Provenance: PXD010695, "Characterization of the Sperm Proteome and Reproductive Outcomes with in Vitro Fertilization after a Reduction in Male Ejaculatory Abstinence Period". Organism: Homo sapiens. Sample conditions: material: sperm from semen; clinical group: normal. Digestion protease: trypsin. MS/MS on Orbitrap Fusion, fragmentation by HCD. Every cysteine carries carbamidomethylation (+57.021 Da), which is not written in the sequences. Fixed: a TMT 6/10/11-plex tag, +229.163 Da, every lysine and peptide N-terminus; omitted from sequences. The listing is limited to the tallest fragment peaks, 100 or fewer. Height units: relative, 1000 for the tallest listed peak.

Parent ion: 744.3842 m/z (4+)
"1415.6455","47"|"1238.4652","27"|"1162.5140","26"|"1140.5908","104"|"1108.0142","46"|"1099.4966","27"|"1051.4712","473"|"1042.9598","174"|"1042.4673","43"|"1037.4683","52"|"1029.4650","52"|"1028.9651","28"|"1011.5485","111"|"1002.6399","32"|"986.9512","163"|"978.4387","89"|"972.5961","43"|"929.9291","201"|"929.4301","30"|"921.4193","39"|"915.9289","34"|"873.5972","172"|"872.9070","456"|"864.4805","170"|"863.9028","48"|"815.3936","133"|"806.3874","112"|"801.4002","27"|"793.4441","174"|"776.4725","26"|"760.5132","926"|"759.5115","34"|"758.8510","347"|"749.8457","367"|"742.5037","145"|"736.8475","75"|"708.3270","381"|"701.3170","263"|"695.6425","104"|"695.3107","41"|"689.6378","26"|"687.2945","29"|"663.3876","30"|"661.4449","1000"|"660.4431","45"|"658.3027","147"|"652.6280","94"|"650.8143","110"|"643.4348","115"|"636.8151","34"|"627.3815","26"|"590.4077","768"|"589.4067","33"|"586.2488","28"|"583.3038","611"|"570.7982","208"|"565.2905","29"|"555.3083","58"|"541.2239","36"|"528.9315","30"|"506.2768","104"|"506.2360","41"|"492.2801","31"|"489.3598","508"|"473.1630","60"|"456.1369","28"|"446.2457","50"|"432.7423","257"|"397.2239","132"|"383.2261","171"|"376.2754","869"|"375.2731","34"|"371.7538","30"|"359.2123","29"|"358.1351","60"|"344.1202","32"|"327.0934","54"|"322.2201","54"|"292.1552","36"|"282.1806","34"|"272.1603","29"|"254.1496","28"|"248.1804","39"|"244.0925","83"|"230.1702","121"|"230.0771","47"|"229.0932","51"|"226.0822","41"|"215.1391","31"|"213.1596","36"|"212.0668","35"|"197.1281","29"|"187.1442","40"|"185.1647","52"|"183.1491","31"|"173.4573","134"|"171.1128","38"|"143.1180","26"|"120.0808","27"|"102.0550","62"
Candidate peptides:
1. ESHPLAFECDTLDNNEIVATIK	firm
Modified residues: only the fixed ones | Chemical formula: C124[13C]8H210N30[15N]2O43S | Precursor error: -2.8 ppm | Intensity explained: 84% | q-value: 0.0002 | Observed mass: 2973.508 Da | Residues the ladder does not order: P4-L5
Fragment annotation: 376.2754 (y1), 489.3598 (y2), 590.4077 (y3), 661.4449 (y4), 760.5132 (y5), 873.5972 (y6), 1002.6399 (y7), 359.2123 (b1), 446.2457 (b2), 583.3038 (b3), 292.1552 (b3++), 793.4441 (b5), 397.2239 (b5++), 864.4805 (b6), 432.7423 (b6++), 1011.5485 (b7), 506.2768 (b7++), 1140.5908 (b8), 570.7982 (b8++), 650.8143 (b9++), 1415.6455 (b10), 708.3270 (b10++), 758.8510 (b11++), 815.3936 (b12++), 872.9070 (b13++), 929.9291 (b14++), 986.9512 (b15++), 1051.4712 (b16++), 1108.0142 (b17++), 643.4348 (y4-H2O), 322.2201 (y4-H2O++), 742.5037 (y5-H2O), 371.7538 (y5-H2O++), 565.2905 (b3-H2O), 749.8457 (b11-H2O++), 806.3874 (b12-H2O++), 863.9028 (b13-H2O++), 921.4193 (b14-NH3++), 978.4387 (b15-NH3++), 1042.4673 (b16-H2O++), 1042.9598 (b16-NH3++), 1099.4966 (b17-NH3++), 555.3083 (a3), 143.1180 (internal-VA-CO), 171.1128 (internal-VA), 185.1647 (internal-IV-CO), 187.1442 (internal-TL-CO), 197.1281 (internal-TL-H2O), 213.1596 (internal-IV), 215.1391 (internal-TL), 226.0822 (internal-NE-H2O), 229.0932 (internal-NN), 230.0771 (internal-DN), 244.0925 (internal-NE), 254.1496 (internal-VAT-H2O), 272.1603 (internal-VAT), 282.1806 (internal-PLA), 344.1202 (internal-DNN), 358.1351 (internal-NNE), 473.1630 (internal-DNNE), 102.0550 (imm(E)), 120.0808 (imm(F)), 230.1702 (intact tag)